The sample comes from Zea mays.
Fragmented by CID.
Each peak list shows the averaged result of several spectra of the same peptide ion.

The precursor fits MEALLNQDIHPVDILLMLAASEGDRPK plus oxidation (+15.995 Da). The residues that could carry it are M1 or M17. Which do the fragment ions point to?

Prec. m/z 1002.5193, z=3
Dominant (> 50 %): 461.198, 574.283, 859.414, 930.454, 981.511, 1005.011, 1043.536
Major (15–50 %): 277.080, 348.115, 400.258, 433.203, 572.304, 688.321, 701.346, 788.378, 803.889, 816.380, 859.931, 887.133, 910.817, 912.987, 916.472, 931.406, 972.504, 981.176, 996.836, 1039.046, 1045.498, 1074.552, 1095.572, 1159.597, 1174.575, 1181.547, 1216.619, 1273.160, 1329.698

The modification is on M1: M[Oxidation]EALLNQDIHPVDILLMLAASEGDRPK. Compatible with b3 at 348.115, b4 at 461.198 and y18++ at 981.511: M1. Not compatible: M17.

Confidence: almost certain
Fragment annotation:
- b2, 277.080
- b3, 348.115
- y3, 400.258
- a4, 433.203
- b4, 461.198
- y5, 572.304
- b5, 574.283
- b6, 688.321
- y6, 701.346
- y7, 788.378
- b7, 816.380
- y8, 859.414
- b15++, 859.931
- y17++, 912.987
- b16++, 916.472
- y9, 930.454
- b8, 931.406
- y18-H2O++, 972.504
- precursor-CH4SO+++, 981.176
- y18++, 981.511
- precursor-NH3+++, 996.836
- y10, 1043.536
- y20++, 1095.572
- y21++, 1159.597
- y11, 1174.575
- b10, 1181.547
- y22++, 1216.619
- y23++, 1273.160
- y24++, 1329.698